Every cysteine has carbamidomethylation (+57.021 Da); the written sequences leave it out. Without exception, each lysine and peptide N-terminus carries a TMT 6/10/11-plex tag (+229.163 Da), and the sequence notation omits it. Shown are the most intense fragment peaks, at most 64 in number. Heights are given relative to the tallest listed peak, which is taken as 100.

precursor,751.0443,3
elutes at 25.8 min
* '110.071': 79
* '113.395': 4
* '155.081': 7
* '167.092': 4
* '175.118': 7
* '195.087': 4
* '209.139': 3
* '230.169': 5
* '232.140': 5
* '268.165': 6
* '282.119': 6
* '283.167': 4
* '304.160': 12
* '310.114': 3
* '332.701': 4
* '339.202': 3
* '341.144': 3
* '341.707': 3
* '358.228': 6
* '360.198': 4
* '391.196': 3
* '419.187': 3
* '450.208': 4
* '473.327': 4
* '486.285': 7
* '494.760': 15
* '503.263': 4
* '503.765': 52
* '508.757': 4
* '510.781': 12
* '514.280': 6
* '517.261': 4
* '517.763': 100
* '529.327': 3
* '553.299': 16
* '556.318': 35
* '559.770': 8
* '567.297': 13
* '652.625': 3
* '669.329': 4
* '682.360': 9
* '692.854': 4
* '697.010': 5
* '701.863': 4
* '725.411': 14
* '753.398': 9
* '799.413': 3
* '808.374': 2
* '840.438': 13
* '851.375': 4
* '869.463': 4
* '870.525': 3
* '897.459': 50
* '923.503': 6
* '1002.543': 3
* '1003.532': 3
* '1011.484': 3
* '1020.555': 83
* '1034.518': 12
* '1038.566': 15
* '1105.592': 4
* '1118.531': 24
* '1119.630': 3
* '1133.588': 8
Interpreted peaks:
imm(H)	110.071
internal PG	155.081
internal GH-CO	167.092
y1	175.118
internal GH	195.087
intact tag	230.169
y2	232.140
internal PGI	268.165
internal N[Deamidated]GH	310.114
internal PGIA	339.202
internal PAN[Deamidated]G	341.144
b1	358.228
y3	360.198
b2	486.285
b8-H2O²⁺	508.757
y11-H3PO4²⁺	510.781
b8²⁺	517.763
a3	529.327
y5	556.318
y11²⁺	559.770
b9²⁺	567.297
y7-H3PO4	682.360
b5	725.411
y8-H3PO4	753.398
b15-H3PO4²⁺	799.413
b6	840.438
y8	851.375
a7	869.463
b7	897.459
y10-H3PO4	923.503
y11-H3PO4	1020.555
b8	1034.518
a9	1105.592
y11	1118.531
y12-H3PO4	1119.630
b9	1133.588
Ranked matches: {"QQAPAN[Deamidated]GHVPGIAGS[Phospho]PVQGR": 0.90}
Theoretical neutral mass: 2250.1109 Da
Matched intensity: 74%
Bond coverage: 12 of 19
Observed mass: 2250.111 Da

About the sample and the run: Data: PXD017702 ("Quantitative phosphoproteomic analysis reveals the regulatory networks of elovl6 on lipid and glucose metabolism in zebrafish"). Species sampled: Danio rerio. Recorded for this sample: material: liver; extract: IMAC phosphopeptide enrichment; tmt mix: wild type and elovl6 knockout livers. The peptides come from proteins digested with trypsin. The measurements used Q Exactive Plus as the mass spectrometer and HCD for fragmentation.